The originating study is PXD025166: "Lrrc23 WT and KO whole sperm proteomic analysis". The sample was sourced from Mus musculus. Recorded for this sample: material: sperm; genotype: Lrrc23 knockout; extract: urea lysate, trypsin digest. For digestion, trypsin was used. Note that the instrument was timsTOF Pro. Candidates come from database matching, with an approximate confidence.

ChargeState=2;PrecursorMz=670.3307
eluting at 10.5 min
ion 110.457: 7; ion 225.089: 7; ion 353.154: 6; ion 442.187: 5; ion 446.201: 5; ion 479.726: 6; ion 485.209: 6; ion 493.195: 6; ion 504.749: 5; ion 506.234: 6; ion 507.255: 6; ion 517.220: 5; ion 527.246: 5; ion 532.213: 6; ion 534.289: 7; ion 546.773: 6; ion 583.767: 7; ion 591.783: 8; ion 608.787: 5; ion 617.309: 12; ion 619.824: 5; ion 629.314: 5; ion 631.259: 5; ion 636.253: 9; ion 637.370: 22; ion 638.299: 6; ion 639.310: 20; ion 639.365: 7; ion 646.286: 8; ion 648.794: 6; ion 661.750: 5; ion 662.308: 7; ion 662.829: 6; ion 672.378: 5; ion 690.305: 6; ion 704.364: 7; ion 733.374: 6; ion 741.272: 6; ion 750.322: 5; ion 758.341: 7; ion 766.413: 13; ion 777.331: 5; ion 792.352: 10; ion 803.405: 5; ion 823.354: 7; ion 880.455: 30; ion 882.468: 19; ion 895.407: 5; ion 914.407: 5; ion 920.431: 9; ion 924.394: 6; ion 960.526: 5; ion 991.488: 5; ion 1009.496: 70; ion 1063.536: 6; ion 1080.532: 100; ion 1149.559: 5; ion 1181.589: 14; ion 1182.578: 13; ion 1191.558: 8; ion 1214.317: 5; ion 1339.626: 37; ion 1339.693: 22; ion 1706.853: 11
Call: (+57.02)-TTAENEFVMLK
Posterior probability: 80%
Observed mass: 1338.647 Da
Matched peaks:
y5: 637.37
y6: 766.41
y7: 880.46
y8: 1009.50
y9: 1080.53
y10: 1181.59
y8-H2O: 991.49
b4-H2O: 442.19